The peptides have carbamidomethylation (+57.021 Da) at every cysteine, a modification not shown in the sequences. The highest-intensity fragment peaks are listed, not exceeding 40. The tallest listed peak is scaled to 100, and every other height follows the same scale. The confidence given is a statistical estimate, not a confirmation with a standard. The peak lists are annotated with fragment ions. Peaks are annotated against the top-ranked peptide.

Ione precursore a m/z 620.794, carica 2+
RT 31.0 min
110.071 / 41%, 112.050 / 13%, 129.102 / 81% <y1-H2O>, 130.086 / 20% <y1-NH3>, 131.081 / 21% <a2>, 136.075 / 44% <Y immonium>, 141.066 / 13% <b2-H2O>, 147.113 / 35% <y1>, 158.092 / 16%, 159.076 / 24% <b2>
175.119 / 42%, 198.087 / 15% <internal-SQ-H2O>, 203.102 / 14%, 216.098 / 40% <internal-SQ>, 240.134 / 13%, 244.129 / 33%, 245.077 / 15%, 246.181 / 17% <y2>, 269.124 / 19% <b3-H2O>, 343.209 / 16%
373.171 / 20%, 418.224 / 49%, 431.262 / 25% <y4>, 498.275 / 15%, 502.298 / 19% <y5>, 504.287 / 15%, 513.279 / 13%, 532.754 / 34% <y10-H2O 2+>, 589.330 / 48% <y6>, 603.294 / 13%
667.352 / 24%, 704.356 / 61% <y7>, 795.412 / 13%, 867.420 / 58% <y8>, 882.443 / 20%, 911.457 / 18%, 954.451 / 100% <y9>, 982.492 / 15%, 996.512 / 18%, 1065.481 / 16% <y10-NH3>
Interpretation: ASQSYDSAGQVK
Match confidence: firm, 99%
Explained intensity: 61% | Bond coverage: 9 of 11 | Stretches of unproven order: A1-S2, G9-Q10

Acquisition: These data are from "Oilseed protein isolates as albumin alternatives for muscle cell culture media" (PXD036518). Recorded for this sample: organism: Brassica napus; material: rapeseed protein isolate; extract: alkaline extraction, acid precipitation, soluble at pH 7.2, ultrafiltration 3 kDa. Protein cleavage by trypsin. Instrument used: Orbitrap Exploris 480. Fragmentation used: HCD.